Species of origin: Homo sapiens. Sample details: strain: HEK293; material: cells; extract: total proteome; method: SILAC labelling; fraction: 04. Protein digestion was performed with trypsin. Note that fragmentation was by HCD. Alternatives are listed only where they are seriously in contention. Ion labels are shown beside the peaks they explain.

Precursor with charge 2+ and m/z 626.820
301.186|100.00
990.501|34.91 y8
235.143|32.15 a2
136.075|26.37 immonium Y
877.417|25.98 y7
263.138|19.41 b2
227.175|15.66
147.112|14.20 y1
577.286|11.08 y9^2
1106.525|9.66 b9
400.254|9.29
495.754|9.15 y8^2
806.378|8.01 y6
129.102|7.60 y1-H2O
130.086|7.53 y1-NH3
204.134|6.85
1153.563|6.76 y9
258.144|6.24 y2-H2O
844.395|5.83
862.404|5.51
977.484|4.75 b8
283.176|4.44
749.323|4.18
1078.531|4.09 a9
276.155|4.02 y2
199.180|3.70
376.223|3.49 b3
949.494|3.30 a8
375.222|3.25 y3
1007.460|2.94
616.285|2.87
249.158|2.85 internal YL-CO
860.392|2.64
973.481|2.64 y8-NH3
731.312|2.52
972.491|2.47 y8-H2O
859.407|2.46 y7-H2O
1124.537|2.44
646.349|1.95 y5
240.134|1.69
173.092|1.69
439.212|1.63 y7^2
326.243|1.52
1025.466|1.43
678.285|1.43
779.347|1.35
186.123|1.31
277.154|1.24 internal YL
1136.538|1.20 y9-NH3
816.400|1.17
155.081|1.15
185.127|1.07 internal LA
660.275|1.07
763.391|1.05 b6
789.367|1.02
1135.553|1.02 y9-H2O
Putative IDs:
- VYLAC(cam)RDVEK (near certain, 99%)
Modified residues: carbamidomethylation on C5
Molecular formula: C54H89N15O17S
Matched intensity: 59%
Protein: Retinol dehydrogenase 11 (RDH11, Q8TC12)
Organism: Homo sapiens
Observed mass: 1251.625 Da
Residues the ladder does not order: none